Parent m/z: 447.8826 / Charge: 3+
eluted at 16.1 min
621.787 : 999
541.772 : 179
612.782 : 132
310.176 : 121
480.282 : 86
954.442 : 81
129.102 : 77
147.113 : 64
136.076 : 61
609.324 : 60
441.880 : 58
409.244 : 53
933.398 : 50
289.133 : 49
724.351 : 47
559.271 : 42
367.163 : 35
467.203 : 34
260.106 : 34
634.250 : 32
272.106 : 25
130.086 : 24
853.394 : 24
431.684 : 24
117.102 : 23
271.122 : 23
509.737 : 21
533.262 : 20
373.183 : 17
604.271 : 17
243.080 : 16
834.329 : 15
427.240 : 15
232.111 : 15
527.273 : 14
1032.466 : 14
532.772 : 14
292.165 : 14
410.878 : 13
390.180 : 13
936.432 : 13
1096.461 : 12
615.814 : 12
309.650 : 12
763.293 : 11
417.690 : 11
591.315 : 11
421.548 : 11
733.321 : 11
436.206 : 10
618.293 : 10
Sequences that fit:
#1 VC(cam)KTEDEAVYK | 99%
Formula: C57H92N14O21S
Share of listed intensity explained: 87%
Backbone bonds with an ion: 10 of 10
Peak annotations: [(129.102, "y1-H2O"), (130.086, "y1-NH3"), (136.076, "immonium Y"), (147.113, "y1"), (232.111, "a2"), (260.106, "b2"), (289.133, "internal C(cam)K"), (292.165, "y2-H2O"), (309.650, "b5++"), (310.176, "y2"), (367.163, "b6++"), (390.180, "internal C(cam)KT"), (409.244, "y3"), (431.684, "b7++"), (441.880, "precursor-H2O+++"), (467.203, "b8++"), (480.282, "y4"), (533.262, "y9-NH3++"), (541.772, "y9++"), (591.315, "y5-H2O"), (609.324, "y5"), (612.782, "y10-H2O++"), (618.293, "b5"), (621.787, "y10++"), (724.351, "y6"), (733.321, "b6"), (853.394, "y7"), (933.398, "b8"), (936.432, "y8-H2O"), (954.442, "y8"), (1032.466, "b9")]

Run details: Conditions of this sample: run type: standard. MS/MS fragmentation: HCD. The peptides are synthetic standards.